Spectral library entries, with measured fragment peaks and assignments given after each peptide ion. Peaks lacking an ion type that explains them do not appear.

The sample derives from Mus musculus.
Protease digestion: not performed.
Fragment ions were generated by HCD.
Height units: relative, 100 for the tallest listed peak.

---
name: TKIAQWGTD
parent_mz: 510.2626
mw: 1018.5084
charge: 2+
mz_values: [134.0451, 159.0919, 212.1397, 217.0822, 230.1502, 235.0928, 274.1036, 313.1873, 325.2238, 343.2344, 414.2716, 460.1833]
intensity_values: [65, 100, 28, 56, 91, 74, 67, 40, 23, 35, 26, 52]
ann: ["y1", "immonium W", "b2-H2O", "y2-H2O", "b2", "y2", "y3-H2O", "internal-IAQ", "b3-H2O", "b3", "b4", "y4-H2O"]
Match probability: 99%

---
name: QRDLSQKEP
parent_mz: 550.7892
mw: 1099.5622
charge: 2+
mz_values: [116.0712, 227.1031, 240.1348, 258.1455, 400.1949, 419.7311, 420.2215, 428.7364, 484.2527, 484.7434, 493.2580, 513.2793, 541.7841, 542.2772, 600.3113, 700.3752, 710.3596, 711.3416, 728.3700, 838.4547, 856.4653, 985.5082]
intensity_values: [34, 48, 18, 4, 6, 5, 4, 7, 61, 12, 100, 7, 6, 5, 11, 5, 5, 6, 39, 4, 27, 10]
ann: ["y1", "y2-H2O", "internal-KE-H2O", "internal-KE", "b3", "b7-H2O 2+", "b7-NH3 2+", "b7 2+", "b8-H2O 2+", "b8-NH3 2+", "b8 2+", "b4", "parent-H2O 2+", "parent-NH3 2+", "b5", "a6", "b6-H2O", "b6-NH3", "b6", "b7-H2O", "b7", "b8"]
Match probability: 99%

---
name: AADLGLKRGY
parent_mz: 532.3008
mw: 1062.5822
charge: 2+
mz_values: [115.0870, 136.0758, 143.0816, 258.1086, 347.2057, 403.7481, 461.2614, 496.7801, 523.2988, 636.3829, 693.4045, 806.4883, 921.5155]
intensity_values: [37, 21, 42, 89, 16, 69, 41, 30, 22, 17, 100, 24, 29]
ann: ["a2", "immonium Y", "b2", "b3", "y6 2+", "y7 2+", "y8 2+", "y9 2+", "y4", "y5", "y6", "y7", "y8"]
Match probability: 99%